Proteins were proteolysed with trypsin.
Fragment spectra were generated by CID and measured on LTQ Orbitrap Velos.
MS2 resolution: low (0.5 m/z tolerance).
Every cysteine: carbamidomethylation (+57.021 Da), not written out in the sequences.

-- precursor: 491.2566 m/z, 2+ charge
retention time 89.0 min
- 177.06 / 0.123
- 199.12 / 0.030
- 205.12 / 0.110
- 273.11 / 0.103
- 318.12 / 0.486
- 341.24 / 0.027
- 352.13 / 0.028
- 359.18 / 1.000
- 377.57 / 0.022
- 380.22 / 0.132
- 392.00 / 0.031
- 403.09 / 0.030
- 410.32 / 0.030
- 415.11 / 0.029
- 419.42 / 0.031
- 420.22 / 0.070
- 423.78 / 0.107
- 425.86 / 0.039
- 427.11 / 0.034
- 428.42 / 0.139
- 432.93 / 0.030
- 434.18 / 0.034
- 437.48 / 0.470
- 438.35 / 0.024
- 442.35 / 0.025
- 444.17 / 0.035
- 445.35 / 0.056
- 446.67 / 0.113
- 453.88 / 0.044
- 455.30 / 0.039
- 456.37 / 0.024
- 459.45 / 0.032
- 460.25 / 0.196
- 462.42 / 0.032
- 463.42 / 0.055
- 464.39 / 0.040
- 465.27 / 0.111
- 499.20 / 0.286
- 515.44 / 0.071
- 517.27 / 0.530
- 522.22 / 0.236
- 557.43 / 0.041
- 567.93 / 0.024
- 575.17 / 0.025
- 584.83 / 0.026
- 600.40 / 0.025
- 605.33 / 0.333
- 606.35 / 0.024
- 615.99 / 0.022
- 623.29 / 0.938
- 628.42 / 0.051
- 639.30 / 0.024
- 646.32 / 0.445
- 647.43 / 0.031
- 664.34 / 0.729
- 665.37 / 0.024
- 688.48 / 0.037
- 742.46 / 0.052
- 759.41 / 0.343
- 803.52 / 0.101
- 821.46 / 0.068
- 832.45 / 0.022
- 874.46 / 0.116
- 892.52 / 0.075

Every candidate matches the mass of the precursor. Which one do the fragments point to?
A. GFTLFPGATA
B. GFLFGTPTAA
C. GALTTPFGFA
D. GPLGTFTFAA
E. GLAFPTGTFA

GFLFGTPTAA, listed as B.

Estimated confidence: very high
Peak assignments: a2 177.06 | b2 205.12 | b3 318.12 | y4-H2O 341.24 | y4 359.18 | y5 460.25 | b4 465.27 | y6-H2O 499.20 | y6 517.27 | b5 522.22 | b6-H2O 605.33 | b6-H2O isotope 606.35 | b6 623.29 | y7 664.34 | y7 isotope 665.37 | b8-H2O 803.52 | b8 821.46 | b9-H2O 874.46 | b9 892.52